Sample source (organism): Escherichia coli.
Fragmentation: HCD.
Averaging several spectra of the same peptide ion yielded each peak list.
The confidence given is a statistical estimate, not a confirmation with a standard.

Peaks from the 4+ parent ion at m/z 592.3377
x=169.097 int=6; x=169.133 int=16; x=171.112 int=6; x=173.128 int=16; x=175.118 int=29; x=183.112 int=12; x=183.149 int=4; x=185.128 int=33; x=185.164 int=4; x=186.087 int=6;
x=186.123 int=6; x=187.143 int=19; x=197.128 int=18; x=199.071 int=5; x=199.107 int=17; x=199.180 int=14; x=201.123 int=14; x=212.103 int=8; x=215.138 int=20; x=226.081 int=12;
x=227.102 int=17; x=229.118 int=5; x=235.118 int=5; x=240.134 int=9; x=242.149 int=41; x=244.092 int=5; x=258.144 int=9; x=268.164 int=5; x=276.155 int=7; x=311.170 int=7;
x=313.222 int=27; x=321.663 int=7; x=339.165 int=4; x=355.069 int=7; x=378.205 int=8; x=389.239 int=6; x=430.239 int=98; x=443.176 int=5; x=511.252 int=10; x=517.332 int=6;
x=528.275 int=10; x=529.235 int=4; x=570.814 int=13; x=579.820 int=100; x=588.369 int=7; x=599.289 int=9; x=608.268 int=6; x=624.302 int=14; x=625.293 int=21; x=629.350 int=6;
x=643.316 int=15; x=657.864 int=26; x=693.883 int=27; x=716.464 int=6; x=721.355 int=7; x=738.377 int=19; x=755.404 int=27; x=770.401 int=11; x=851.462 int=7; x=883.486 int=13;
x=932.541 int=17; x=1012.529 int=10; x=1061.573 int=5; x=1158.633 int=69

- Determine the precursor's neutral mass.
  Computed: 2365.322 Da. Method: (m/z − 1.00728) × 4.

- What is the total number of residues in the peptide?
  22 residues in total.

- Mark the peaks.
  [(276.155, "y2"), (389.239, "y3"), (517.332, "y4"), (588.369, "y5"), (716.464, "y6"), (932.541, "y8"), (1061.573, "y9"), (1158.633, "y10"), (579.820, "y10^2"), (629.350, "y11^2"), (657.864, "y12^2"), (215.138, "b2"), (528.275, "b5"), (755.404, "b7"), (258.144, "y2-H2O"), (570.814, "y10-H2O^2"), (197.128, "b2-H2O"), (268.164, "b3-H2O"), (511.252, "b5-NH3"), (624.302, "b6-H2O"), (625.293, "b6-NH3"), (738.377, "b7-NH3"), (851.462, "b8-NH3"), (187.143, "a2"), (185.128, "int IA"), (186.087, "int AN"), (199.107, "int PE-CO"), (227.102, "int PE"), (242.149, "int IAG"), (313.222, "int AKI"), (443.176, "int PESE")]

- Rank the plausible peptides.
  {"ITANQNLIIAGVPESEKAKIEK": "99%"}